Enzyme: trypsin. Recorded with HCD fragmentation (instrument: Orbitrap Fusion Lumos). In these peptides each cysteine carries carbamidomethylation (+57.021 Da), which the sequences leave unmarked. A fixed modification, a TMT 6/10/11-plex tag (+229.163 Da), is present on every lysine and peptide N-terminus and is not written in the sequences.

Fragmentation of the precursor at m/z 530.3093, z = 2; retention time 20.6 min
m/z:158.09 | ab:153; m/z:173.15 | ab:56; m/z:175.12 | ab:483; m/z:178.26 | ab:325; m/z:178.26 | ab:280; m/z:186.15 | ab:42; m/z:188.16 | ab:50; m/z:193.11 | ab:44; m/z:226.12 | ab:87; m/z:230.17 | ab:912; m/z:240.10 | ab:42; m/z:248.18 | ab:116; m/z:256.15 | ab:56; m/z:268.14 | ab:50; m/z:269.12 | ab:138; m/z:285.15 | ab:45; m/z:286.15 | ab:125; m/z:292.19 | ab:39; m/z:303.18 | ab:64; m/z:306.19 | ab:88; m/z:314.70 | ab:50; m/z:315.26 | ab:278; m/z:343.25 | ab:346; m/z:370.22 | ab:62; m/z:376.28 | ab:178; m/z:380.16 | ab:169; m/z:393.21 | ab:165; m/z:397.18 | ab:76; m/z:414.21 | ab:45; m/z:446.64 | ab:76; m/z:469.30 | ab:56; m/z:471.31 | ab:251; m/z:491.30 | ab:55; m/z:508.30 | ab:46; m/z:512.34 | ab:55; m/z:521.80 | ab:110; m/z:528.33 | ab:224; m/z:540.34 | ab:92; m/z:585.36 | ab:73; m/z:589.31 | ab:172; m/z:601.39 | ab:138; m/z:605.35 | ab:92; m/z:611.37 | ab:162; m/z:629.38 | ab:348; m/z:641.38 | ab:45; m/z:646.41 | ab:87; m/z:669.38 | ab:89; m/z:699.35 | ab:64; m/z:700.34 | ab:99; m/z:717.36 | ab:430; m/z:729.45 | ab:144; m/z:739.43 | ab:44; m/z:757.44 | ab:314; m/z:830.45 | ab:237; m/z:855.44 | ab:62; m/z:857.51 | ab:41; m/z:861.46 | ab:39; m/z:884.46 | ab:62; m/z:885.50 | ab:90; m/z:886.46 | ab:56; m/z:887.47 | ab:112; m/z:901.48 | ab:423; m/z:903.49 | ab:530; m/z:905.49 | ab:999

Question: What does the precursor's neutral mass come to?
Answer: The calculation (m/z − 1.00728) × 2 returns 1058.604 Da.

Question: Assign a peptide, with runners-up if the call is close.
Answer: IQGTQQR [99%]

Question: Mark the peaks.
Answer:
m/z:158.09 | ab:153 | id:y1-NH3+; m/z:173.15 | ab:56 | id:?; m/z:175.12 | ab:483 | id:y1+; m/z:178.26 | ab:325 | id:?; m/z:178.26 | ab:280 | id:?; m/z:186.15 | ab:42 | id:?; m/z:188.16 | ab:50 | id:?; m/z:193.11 | ab:44 | id:?; m/z:226.12 | ab:87 | id:?; m/z:230.17 | ab:912 | id:whole tag; m/z:240.10 | ab:42 | id:?; m/z:248.18 | ab:116 | id:?; m/z:256.15 | ab:56 | id:?; m/z:268.14 | ab:50 | id:?; m/z:269.12 | ab:138 | id:?; m/z:285.15 | ab:45 | id:?; m/z:286.15 | ab:125 | id:y2-NH3+; m/z:292.19 | ab:39 | id:?; m/z:303.18 | ab:64 | id:y2+; m/z:306.19 | ab:88 | id:?; m/z:314.70 | ab:50 | id:?; m/z:315.26 | ab:278 | id:a1+; m/z:343.25 | ab:346 | id:b1+; m/z:370.22 | ab:62 | id:?; m/z:376.28 | ab:178 | id:?; m/z:380.16 | ab:169 | id:?; m/z:393.21 | ab:165 | id:?; m/z:397.18 | ab:76 | id:?; m/z:414.21 | ab:45 | id:y3-NH3+; m/z:446.64 | ab:76 | id:?; m/z:469.30 | ab:56 | id:?; m/z:471.31 | ab:251 | id:b2+; m/z:491.30 | ab:55 | id:?; m/z:508.30 | ab:46 | id:?; m/z:512.34 | ab:55 | id:?; m/z:521.80 | ab:110 | id:parent-NH3++; m/z:528.33 | ab:224 | id:b3+; m/z:540.34 | ab:92 | id:?; m/z:585.36 | ab:73 | id:?; m/z:589.31 | ab:172 | id:y5+; m/z:601.39 | ab:138 | id:a4+; m/z:605.35 | ab:92 | id:?; m/z:611.37 | ab:162 | id:b4-H2O+; m/z:629.38 | ab:348 | id:b4+; m/z:641.38 | ab:45 | id:?; m/z:646.41 | ab:87 | id:?; m/z:669.38 | ab:89 | id:?; m/z:699.35 | ab:64 | id:y6-H2O+; m/z:700.34 | ab:99 | id:y6-NH3+; m/z:717.36 | ab:430 | id:y6+; m/z:729.45 | ab:144 | id:a5+; m/z:739.43 | ab:44 | id:b5-H2O+; m/z:757.44 | ab:314 | id:b5+; m/z:830.45 | ab:237 | id:?; m/z:855.44 | ab:62 | id:?; m/z:857.51 | ab:41 | id:a6+; m/z:861.46 | ab:39 | id:?; m/z:884.46 | ab:62 | id:?; m/z:885.50 | ab:90 | id:b6+; m/z:886.46 | ab:56 | id:?; m/z:887.47 | ab:112 | id:?; m/z:901.48 | ab:423 | id:?; m/z:903.49 | ab:530 | id:?; m/z:905.49 | ab:999 | id:?

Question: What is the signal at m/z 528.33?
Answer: For m/z 528.33, the assignment is b3+: the first 3 residues (IQG), charge 1+.